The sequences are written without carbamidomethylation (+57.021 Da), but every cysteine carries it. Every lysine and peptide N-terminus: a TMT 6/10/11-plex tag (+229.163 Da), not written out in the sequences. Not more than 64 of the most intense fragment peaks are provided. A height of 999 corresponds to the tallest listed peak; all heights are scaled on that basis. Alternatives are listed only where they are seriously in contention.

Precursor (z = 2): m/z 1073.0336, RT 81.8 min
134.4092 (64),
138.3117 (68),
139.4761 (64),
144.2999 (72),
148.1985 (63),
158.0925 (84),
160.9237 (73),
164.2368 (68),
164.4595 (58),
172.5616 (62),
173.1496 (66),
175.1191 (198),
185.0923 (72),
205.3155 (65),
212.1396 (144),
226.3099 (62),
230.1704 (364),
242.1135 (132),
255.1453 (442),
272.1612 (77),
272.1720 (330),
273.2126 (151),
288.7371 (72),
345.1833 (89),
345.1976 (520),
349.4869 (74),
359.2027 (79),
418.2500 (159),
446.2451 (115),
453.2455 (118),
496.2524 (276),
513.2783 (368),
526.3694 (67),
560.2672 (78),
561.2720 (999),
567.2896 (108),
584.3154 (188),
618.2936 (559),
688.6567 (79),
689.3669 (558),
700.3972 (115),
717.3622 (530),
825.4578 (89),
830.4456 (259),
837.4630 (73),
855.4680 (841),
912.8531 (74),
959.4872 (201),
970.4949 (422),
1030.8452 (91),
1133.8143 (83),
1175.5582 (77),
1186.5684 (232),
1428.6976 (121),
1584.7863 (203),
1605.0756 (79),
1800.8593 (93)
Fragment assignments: y1-NH3 158.0925, y1 175.1191, int(SP) 185.0923, whole tag 230.1704, int(PGS) 242.1135, y2-NH3 255.1453, int(TGI) 272.1612, y2 272.1720, b1 345.1976, y3 359.2027, a2 418.2500, b2 446.2451, y5-NH3 496.2524, y5 513.2783, b3 561.2720, y6-NH3 567.2896, y6 584.3154, b4 618.2936, a5 689.3669, b5 717.3622, b6 830.4456, y9-H2O 837.4630, y9 855.4680, b7 959.4872, y10 970.4949, b9 1175.5582, y12 1186.5684, y14 1428.6976, y16 1584.7863, y18 1800.8593
Likeliest peptide: DTDGVLETDDTGIAPGSPR (prob. 99%)
Modified residues: only the fixed ones | Elemental formula: C86[13C]4H146N23[15N]O36 | Calculated mass: 2144.0436 Da | Precursor mass error: +4.2 ppm | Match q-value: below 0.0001 | Protein's organism: Mus musculus | Stretches of unproven order: T8-D9, T11-I13, P15-G16

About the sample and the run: The biological source of the sample is Mus musculus. Experimental condition: material: spinal cord, Triton X-100 insoluble fraction; extract: 0.5% Triton X-100 insoluble fraction. Proteins were digested with trypsin. Instrument | Orbitrap Fusion Lumos.